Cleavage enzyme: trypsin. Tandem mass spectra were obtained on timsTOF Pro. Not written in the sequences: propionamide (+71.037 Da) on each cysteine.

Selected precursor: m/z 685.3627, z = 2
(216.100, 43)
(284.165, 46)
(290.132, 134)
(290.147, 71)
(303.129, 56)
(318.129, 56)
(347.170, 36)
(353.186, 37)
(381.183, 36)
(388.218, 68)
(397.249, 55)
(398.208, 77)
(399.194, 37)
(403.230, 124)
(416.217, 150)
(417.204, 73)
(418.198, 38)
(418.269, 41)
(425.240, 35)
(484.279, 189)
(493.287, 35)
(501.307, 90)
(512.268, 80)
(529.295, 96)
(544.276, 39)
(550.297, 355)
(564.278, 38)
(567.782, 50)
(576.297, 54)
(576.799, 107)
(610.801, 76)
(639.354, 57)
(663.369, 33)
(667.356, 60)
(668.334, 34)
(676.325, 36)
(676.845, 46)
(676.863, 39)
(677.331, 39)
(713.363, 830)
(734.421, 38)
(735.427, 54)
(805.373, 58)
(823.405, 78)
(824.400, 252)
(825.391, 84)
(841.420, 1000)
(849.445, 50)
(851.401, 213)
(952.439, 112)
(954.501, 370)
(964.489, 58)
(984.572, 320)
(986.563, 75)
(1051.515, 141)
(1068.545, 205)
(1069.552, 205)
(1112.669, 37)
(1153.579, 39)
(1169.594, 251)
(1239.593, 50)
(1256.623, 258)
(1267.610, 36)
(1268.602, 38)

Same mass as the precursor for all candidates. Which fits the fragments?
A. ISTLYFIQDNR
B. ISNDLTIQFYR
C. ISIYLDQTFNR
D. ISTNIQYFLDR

Select D (ISTNIQYFLDR). Matched b and y ions: 3 for A, 2 for B, 2 for C and 11 for D.

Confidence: near certain
Fragment annotation:
m/z 216.10: TN internal
m/z 284.17: b3-18
m/z 290.15: y2
m/z 303.13: STN internal
m/z 388.22: a4
m/z 398.21: b4-18
m/z 399.19: b4-17
m/z 403.23: y3
m/z 416.22: b4
m/z 501.31: a5
m/z 512.27: b5-17
m/z 529.30: b5
m/z 550.30: y4
m/z 576.30: y9-18^2
m/z 639.35: b6-18
m/z 676.85: prec-17^2
m/z 713.36: y5
m/z 823.41: y6-18
m/z 824.40: y6-17
m/z 841.42: y6
m/z 954.50: y7
m/z 1051.52: y8-17
m/z 1068.55: y8
m/z 1069.55: y8 13C
m/z 1169.59: y9
m/z 1239.59: y10-17
m/z 1256.62: y10